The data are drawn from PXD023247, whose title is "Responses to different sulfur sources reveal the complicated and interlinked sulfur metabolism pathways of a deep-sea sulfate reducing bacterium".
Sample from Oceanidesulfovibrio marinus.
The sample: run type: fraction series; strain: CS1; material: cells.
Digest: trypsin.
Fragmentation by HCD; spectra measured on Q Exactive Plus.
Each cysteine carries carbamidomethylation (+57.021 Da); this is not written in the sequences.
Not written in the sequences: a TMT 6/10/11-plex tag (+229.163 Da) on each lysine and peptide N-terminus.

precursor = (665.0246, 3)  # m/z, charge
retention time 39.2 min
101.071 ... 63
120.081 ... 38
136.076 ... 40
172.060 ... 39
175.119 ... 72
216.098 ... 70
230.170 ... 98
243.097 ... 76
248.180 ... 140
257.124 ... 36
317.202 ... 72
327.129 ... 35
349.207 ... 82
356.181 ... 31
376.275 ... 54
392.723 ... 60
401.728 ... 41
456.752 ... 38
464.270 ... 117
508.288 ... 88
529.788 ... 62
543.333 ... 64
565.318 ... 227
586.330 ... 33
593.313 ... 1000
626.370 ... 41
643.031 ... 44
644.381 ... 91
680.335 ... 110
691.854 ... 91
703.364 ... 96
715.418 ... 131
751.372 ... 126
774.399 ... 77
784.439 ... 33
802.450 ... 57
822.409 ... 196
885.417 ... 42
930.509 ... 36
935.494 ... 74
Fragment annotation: 101.071: immonium Q; 120.081: immonium F; 175.119: y1; 230.170: whole tag; 508.288: y4; 543.333: b3; 626.370: b4-H2O; 644.381: b4; 680.335: y6; 715.418: b5; 751.372: y7; 784.439: b6-H2O; 802.450: b6; 822.409: y8; 930.509: b7; 935.494: y9
Hits:
1) ELATASQQLAAGDFSVR (0.99)
Modified residues: only the fixed ones; Elemental formula: C83[13C]4H142N23[15N]O29; Calculated mass: 1992.0479 Da; Bonds covered: 11 of 16; Protein match: HAMP domain-containing protein (DQK91_03155, A0A6P1ZKQ8); Location: 423-439; Precursor neutral mass: 1992.052 Da; Stretches of unproven order: E1-A3, G12-D13, F14-V16